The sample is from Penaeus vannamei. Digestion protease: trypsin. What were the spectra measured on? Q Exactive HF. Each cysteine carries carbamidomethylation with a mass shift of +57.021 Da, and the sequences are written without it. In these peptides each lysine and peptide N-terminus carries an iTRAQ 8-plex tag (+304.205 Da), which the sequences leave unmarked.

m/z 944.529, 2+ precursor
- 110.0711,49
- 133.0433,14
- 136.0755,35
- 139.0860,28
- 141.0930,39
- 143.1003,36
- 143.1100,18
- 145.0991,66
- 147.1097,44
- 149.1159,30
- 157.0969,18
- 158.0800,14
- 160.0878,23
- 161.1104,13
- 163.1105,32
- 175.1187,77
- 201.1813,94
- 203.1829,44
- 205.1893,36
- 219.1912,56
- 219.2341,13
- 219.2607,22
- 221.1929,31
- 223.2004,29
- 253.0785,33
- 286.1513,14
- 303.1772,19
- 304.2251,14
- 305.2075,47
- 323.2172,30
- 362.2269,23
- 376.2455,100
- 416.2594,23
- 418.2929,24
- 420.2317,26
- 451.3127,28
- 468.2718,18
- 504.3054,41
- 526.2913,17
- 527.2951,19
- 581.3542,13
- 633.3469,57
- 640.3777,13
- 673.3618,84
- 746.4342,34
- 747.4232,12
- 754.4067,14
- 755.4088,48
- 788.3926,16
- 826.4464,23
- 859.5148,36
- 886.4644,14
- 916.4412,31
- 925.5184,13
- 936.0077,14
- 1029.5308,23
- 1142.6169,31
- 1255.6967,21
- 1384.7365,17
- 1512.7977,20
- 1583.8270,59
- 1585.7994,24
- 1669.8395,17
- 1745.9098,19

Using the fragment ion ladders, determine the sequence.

The precursor appears at m/z 944.529 with charge 2+; its neutral mass is 1887.043 Da.

With water plus a proton (19.018) as the starting point, the y ladder from the C-terminus reads:
y1 175.1187: +156.1009 = R
y2 303.1772: +128.0585 = Q
y3 416.2594: +113.0822 = L/I
y5 673.3618: +257.1024 = a gap that may be A + W, or C(+57.02) + P, or E + Q (this step gives no order)
y6 788.3926: +115.0308 = D
y7 916.4412: +128.0486 = Q
y8 1029.5308: +113.0896 = L/I
y9 1142.6169: +113.0861 = L/I
y10 1255.6967: +113.0798 = L/I
y11 1384.7365: +129.0398 = E
y12 1512.7977: +128.0612 = Q
Gap from the last y ion to MH+: 375.25 = A with the terminal +304.21

b ions, from the N-terminus, starting at a proton (1.007):
b1 376.2455: +375.2382 = A with the terminal +304.21
b2 504.3054: +128.0599 = Q
b3 633.3469: +129.0415 = E
b4 746.4342: +113.0873 = L/I
b5 859.5148: +113.0806 = L/I

So far the sequence reads AQELLLQD<257.1024>LQR, with masses in place of the unread parts. Any L could be I.

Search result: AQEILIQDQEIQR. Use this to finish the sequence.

257.1024 = QE (calculated 257.101)
Calculated mass 1887.037 Da; observed 1887.043 Da.

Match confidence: 99%
Explained peaks: y1 at 175.12 | y2-NH3 at 286.15 | y2 at 303.18 | b1 at 376.25 | y3 at 416.26 | b2 at 504.31 | y4-H2O at 527.30 | b3 at 633.35 | y5 at 673.36 | b4 at 746.43 | y6 at 788.39 | b5 at 859.51 | y7 at 916.44 | prec-NH3²⁺ at 936.01 | y8 at 1029.53 | y9 at 1142.62 | y10 at 1255.70 | y11 at 1384.74 | y12 at 1512.80